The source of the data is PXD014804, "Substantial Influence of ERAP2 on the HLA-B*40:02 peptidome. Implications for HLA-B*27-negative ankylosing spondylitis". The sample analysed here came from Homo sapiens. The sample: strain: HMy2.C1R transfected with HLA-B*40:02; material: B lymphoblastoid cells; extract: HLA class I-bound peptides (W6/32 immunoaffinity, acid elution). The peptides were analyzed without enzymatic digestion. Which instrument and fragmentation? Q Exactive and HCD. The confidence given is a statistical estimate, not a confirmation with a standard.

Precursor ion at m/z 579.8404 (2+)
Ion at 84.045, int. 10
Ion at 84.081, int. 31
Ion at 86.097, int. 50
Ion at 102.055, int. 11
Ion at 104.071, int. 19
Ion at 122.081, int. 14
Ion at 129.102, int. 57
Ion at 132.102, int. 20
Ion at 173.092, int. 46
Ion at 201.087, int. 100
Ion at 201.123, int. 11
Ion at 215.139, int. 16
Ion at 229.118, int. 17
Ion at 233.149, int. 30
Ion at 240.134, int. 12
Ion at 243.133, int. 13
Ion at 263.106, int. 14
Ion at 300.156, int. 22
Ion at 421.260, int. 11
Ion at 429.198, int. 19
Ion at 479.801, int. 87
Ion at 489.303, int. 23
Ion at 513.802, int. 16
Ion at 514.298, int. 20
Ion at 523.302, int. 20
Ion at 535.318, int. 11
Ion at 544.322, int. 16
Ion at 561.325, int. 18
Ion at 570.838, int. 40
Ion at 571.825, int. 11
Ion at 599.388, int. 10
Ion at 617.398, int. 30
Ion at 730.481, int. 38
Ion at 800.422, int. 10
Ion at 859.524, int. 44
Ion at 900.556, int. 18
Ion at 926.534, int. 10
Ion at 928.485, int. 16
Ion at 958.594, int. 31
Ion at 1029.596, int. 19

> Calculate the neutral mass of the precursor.
1157.666 Da, the result of (m/z minus 1.00728) times 2.

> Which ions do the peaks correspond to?
84.045 [imm E-18]; 84.081 [imm K-17]; 86.097 [imm L/I]; 102.055 [imm E]; 132.102 [y1]; 173.092 [a2]; 201.087 [b2]; 201.123 [int. EV-28]; 215.139 [y2-18]; 229.118 [int. EV]; 233.149 [y2]; 243.133 [int. EL]; 300.156 [b3]; 421.260 [y8-18(2+)]; 429.198 [b4]; 479.801 [y9(2+)]; 489.303 [y5]; 514.298 [b10(2+)]; 535.318 [y10-18(2+)]; 544.322 [y10(2+)]; 570.838 [precursor-18(2+)]; 599.388 [y6-18]; 617.398 [y6]; 730.481 [y7]; 859.524 [y8]; 926.534 [b9]; 958.594 [y9]

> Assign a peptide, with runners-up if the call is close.
AEVELKKGATL
Confidence in the match: very high, 99%

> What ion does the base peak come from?
m/z 201.087 is due to b2, that is, the first 2 residues (AE), charge 1+.

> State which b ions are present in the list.
b2, b3, b4, b9 and b10.

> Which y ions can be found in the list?
y1, y2, y5, y6, y7, y8, y9 and y10.